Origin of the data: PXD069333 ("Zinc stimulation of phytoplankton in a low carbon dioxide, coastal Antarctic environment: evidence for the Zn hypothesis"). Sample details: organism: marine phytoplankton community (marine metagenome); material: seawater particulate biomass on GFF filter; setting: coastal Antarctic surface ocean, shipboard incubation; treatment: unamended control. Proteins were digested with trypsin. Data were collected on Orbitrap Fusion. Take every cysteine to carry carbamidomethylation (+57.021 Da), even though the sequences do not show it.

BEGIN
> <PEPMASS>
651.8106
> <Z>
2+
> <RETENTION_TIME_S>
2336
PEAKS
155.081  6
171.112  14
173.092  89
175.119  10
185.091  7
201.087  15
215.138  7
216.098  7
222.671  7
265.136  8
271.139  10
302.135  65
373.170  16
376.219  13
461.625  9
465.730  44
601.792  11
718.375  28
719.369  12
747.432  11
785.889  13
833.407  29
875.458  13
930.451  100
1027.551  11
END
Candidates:
* TAEAPDGGLDSAAK (90%)
Molecular formula: C53H87N15O23
Calculated mass: 1301.6099 Da
Cleavages seen: 6 of 13
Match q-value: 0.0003
Order not shown by the fragments: T1-A2, G7-D10, S11-K14
Ion assignments: 155.081: b2-18; 171.112: int GL; 173.092: b2; 201.087: int AE; 302.135: b3; 373.170: b4; 376.219: y4; 465.730: y10^2+; 718.375: y8; 833.407: y9; 930.451: y10